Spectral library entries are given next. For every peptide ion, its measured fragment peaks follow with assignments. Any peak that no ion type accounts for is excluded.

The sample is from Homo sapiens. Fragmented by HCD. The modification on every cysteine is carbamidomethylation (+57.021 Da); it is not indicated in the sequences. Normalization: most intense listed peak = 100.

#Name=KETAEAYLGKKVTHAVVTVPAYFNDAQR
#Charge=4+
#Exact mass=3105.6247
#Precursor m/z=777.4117
|MZ|Rel. Int.|assignment|
|:-:|:-:|:-:|
|110.073|4|imm. H|
|120.082|8|imm. F|
|136.077|24|imm. Y|
|141.103|16|internal PA-CO|
|159.078|3|internal DA-CO|
|169.099|27|internal PA|
|175.120|11|y1|
|187.073|4|internal DA|
|209.105|4|internal HA|
|303.181|4|y2|
|308.174|3|internal HAV|
|310.155|3|internal THA|
|320.174|3|internal VTH-H2O|
|332.163|11|internal PAY|
|338.185|9|internal VTH|
|374.218|21|y3|
|375.685|4|y6++|
|407.243|3|internal HAVV|
|409.223|25|internal VTHA|
|412.225|2|b4-H2O|
|457.215|5|y7++|
|489.245|12|y4|
|532.750|5|y9-NH3++|
|541.262|100|y9++|
|586.262|4|y5-NH3|
|590.795|2|y10++|
|603.290|41|y5|
|708.410|30|b20+++|
|733.333|4|y6-NH3|
|750.359|56|y6|
|896.398|3|y7-NH3|
|913.423|51|y7|
|944.498|5|y17++|
|984.461|27|y8|
|1064.490|4|y9-NH3|
|1081.516|58|y9|
|1180.583|3|y10|
|1281.633|6|y11|
|1380.706|5|y12|
|1479.770|3|y13|
Conf.: probable, 90%

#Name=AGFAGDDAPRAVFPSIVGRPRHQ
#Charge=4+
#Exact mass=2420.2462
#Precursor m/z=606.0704
|MZ|Rel. Int.|assignment|
|:-:|:-:|:-:|
|101.071|4|a2|
|110.072|4|imm. H|
|120.081|100|imm. F|
|129.066|6|b2|
|130.050|1|y1-NH3|
|147.076|3|y1|
|177.102|9|internal GF-CO|
|185.165|2|internal IV-CO|
|191.118|9|internal FA-CO|
|201.124|2|internal SI|
|205.098|4|internal GF|
|213.160|1|internal IV|
|219.113|4|internal FA|
|276.134|17|b3|
|284.136|3|y2|
|319.176|3|a4|
|347.170|2|b4|
|537.290|2|y4|
|565.319|1|y10-NH3++|
|572.997|3|y15+++|
|573.831|2|y10++|
|596.677|19|y16+++|
|601.561|2|p-H2O++++|
|601.812|2|p-NH3++++|
|635.019|17|y17+++|
|647.360|2|y11++|
|673.363|8|y18+++|
|692.369|77|y19+++|
|716.047|79|y20+++|
|732.415|2|y13++|
|733.389|2|y6-NH3|
|765.070|16|y21+++|
|784.078|21|y22+++|
|832.457|2|y7-NH3|
|850.480|3|y15-NH3++|
Conf.: confident, 99%

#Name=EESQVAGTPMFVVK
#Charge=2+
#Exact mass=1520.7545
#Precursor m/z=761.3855
|MZ|Rel. Int.|assignment|
|:-:|:-:|:-:|
|120.081|19|imm. F|
|129.103|33|y1-H2O|
|130.087|17|y1-NH3|
|147.113|31|y1|
|228.135|43|internal VAG|
|231.098|34|a2|
|241.082|56|b2-H2O|
|246.182|25|y2|
|259.093|38|b2|
|315.166|21|internal SQV|
|327.130|46|internal ESQ-H2O|
|328.112|31|b3-H2O|
|345.141|33|internal ESQ|
|345.251|21|y3|
|346.120|6|b3|
|376.169|40|internal PMF|
|456.172|46|b4-H2O|
|474.182|16|b4|
|475.239|39|internal PMFV|
|492.319|24|y4|
|555.241|21|b5-H2O|
|573.250|10|b5|
|720.412|76|y6|
|821.463|12|y7|
|860.470|9|y8-H2O|
|878.483|66|y8|
|931.509|11|y9-H2O|
|949.521|100|y9|
|1048.590|36|y10|
Conf.: confident, 99%